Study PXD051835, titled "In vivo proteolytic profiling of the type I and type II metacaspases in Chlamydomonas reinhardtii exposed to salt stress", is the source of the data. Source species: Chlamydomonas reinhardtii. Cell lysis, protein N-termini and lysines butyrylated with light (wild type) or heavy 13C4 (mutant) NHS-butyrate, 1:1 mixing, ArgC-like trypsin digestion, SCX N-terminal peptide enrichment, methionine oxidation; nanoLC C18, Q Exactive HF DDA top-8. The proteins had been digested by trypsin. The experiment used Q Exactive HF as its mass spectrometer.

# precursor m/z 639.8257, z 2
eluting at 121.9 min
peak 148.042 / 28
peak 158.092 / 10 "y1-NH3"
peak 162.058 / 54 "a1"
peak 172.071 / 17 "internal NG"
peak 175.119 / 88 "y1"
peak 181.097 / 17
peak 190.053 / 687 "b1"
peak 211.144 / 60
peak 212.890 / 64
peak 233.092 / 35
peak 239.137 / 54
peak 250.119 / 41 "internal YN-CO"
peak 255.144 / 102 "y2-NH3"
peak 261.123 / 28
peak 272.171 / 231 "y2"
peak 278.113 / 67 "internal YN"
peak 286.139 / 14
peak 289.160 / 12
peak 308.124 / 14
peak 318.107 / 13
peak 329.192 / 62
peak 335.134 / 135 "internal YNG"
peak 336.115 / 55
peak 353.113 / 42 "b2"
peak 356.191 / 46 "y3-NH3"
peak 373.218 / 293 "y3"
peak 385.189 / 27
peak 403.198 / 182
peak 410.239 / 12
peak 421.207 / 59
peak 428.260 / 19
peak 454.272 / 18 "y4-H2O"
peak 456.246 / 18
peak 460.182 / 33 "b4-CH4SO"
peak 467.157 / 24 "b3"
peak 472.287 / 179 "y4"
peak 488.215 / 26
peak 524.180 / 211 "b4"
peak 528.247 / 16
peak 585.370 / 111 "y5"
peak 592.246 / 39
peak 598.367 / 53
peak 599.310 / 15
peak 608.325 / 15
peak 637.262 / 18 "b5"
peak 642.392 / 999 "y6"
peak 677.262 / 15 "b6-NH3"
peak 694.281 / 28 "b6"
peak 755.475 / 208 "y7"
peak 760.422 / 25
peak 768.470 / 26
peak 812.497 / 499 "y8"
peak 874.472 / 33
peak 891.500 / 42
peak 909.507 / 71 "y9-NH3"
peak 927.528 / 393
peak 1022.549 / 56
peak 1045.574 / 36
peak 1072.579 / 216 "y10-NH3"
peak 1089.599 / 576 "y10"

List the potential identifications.
1) (ac)-M(ox)YNGIGLVTPR: 99%

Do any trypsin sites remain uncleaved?
Zero.

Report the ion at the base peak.
You are looking at y6 at m/z 642.392, which corresponds to the last 6 residues (GLVTPR), charge 1+.